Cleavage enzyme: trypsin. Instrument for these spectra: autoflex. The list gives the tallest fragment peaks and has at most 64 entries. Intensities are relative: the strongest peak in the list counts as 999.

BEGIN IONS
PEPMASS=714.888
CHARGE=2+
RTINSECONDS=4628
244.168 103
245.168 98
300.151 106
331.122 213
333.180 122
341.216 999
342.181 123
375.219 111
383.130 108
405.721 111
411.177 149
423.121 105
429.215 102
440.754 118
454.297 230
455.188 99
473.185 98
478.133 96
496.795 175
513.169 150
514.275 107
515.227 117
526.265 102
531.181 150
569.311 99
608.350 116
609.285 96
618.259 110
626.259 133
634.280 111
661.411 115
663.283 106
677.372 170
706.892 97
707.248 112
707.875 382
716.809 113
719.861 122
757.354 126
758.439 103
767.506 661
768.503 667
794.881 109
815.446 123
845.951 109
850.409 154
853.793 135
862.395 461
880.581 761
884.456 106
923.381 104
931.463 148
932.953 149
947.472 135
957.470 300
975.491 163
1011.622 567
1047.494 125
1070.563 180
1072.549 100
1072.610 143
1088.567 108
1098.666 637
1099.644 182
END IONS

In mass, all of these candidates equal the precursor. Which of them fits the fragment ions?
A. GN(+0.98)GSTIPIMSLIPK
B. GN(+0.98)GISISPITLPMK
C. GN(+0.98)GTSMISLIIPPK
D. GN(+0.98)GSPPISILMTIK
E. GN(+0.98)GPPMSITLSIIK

Choose C, GN(+0.98)GTSMISLIIPPK. The number of matched b and y ions is 3 for A, 0 for B, 11 for C, 0 for D and 0 for E.

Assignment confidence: fairly high
Fragment ions:
341.216: y3
880.581: y8
767.506: y7
1098.666: y10
1011.622: y9
862.395: b9
957.470: b10-H2O
454.297: y4
331.122: b4
1070.563: b11-H2O
677.372: y13-H2O++
975.491: b10
531.181: b6-H2O
1088.567: b11
244.168: y2